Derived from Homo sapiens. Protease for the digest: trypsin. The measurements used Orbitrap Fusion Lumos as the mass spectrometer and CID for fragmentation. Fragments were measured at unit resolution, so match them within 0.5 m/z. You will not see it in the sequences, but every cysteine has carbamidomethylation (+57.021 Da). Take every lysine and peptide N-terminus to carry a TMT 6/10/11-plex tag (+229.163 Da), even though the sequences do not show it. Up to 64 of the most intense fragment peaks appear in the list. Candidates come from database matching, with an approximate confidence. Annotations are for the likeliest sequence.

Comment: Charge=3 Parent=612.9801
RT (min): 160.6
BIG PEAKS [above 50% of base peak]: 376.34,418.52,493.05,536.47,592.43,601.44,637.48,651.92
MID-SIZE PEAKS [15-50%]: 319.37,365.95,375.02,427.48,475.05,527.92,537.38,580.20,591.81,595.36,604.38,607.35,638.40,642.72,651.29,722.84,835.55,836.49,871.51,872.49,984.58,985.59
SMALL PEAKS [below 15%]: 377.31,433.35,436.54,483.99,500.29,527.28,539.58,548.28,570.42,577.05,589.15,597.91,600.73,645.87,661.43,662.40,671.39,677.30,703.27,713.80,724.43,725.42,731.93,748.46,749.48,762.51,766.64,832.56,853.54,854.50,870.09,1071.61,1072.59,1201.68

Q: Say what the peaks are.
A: 376.34 [y1] | 637.48 [y3] | 319.37 [y3^2] | 853.54 [y5] | 724.43 [b4] | 871.51 [b5] | 436.54 [b5^2] | 984.58 [b6] | 493.05 [b6^2] | 1071.61 [b7] | 600.73 [b8^2] | 651.29 [b9^2] | 748.46 [y4-18] | 749.48 [y4-17] | 591.81 [b8-18^2] | 427.48 [y5^2 or b5-18^2] | 536.47 [y2 or b7^2] | 607.35 [parent-18^3] | 377.31 [y1 isotope] | 638.40 [y3 isotope] | 854.50 [y5 isotope]

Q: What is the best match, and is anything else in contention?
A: MESFFLSETCK
Confidence in the match: firm

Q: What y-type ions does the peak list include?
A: y1, y3 and y5.